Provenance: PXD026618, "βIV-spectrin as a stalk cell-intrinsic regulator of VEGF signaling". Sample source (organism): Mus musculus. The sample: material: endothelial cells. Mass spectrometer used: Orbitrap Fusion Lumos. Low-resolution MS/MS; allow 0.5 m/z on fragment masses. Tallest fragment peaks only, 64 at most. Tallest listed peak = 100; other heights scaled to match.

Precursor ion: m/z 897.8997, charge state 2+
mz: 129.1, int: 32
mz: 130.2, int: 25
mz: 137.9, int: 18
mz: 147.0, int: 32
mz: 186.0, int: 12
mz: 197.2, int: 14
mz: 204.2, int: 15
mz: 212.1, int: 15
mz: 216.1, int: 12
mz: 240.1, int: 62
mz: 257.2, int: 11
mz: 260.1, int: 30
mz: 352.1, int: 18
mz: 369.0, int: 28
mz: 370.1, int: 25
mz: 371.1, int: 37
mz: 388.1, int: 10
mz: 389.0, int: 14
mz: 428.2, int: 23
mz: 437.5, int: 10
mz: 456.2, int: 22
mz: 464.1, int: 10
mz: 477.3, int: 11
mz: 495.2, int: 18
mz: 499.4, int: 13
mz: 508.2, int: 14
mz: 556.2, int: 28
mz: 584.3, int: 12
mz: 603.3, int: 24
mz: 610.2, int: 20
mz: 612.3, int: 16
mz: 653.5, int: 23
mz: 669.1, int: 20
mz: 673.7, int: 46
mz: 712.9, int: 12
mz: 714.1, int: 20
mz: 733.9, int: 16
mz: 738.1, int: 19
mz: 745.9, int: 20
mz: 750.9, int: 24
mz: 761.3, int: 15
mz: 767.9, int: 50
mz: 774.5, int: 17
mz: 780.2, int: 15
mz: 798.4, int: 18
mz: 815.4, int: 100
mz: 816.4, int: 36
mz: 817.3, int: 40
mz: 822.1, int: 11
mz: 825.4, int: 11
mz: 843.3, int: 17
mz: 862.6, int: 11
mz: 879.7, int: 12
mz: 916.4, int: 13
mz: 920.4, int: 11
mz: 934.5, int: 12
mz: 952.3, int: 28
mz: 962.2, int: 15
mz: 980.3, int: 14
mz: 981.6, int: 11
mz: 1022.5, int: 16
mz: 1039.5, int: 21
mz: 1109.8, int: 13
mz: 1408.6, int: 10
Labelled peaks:
y1-H2O: 129.1
y1: 147.0
a2: 212.1
b2: 240.1
y2: 260.1
b3-NH3: 352.1
b3: 369.0
y3-NH3: 371.1
y3: 388.1
a4: 428.2
b4: 456.2
b5-H2O: 495.2
y10++: 584.3
y5: 603.3
b6-H2O: 610.2
b7-H2O: 738.1
y7-NH3: 798.4
y7: 815.4
y7 isotope: 816.4
b8: 843.3
y8-H2O: 934.5
y8: 952.3
b9-H2O: 962.2
b9: 980.3
y9: 1039.5
y13-H2O: 1408.6
Top hit: [Gln->pyro-Glu]-QQESGDQSHPDSQQLK
Match confidence: very high, 99%
Not ruled out: none found
Calculated monoisotopic mass: 1793.7816 Da; Precursor mass error: +1.8 ppm; Intensity explained: 50%; Bond coverage: 11 of 15; Protein match: Kinesin-like protein KIF15 (Kif15, Q6P9L6); Organism: Mus musculus; Measured neutral mass: 1793.785 Da; Order not fixed by the main ion series: Q1-Q2, G5-D6, P10-D11, S12-Q13